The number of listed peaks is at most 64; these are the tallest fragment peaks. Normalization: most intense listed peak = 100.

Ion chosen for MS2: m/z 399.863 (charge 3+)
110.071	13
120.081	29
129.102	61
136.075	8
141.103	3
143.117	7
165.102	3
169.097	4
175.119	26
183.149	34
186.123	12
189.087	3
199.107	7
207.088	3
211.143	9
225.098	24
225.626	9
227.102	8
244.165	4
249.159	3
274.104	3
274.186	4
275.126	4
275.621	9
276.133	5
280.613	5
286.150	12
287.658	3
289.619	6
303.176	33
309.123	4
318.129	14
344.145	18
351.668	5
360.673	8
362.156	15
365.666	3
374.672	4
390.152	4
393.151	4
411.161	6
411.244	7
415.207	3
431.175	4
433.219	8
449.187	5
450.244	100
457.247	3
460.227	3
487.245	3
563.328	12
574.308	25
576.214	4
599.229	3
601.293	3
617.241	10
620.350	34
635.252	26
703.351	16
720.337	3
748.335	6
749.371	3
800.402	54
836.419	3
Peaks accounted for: 175.12: y(1); 303.18: y(2); 450.24: y(3); 225.63: y(3)++; 563.33: y(4); 620.35: y(5); 836.42: y(7); 487.25: y(8)++; 225.10: b(2); 362.16: b(3); 449.19: b(4); 289.62: b(5)++; 635.25: b(6); 318.13: b(6)++; 748.34: b(7); 374.67: b(7)++; 286.15: y(2)-NH3; 433.22: y(3)-NH3; 207.09: b(2)-H2O; 344.15: b(3)-H2O; 431.18: b(4)-H2O; 280.61: b(5)-H2O++; 617.24: b(6)-H2O; 309.12: b(6)-H2O++; 365.67: b(7)-H2O++; 720.34: a(7); 274.10: internal SEG; 275.13: internal HH; 276.13: internal FQ; 411.16: internal HSEG; 110.07: H immonium; 120.08: F immonium
Possible sequences:
#1 SHHSEGLFQR 99%
PTMs: none
Theoretical neutral mass: 1196.5687 Da
Explained intensity: 58%
Cleavages seen: 8 of 9
From protein: Neuroligin-3 (NLGN3, Q9NZ94)
Residues: 300-309
Apparently also in the isolation window: GKPLPEYHVR (3+), giving 186.12: b(2); 274.19: y(2); 411.24: y(3); 574.31: y(4); 703.35: y(5); 800.40: y(6)

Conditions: Derived from Homo sapiens. Fragmentation used: HCD.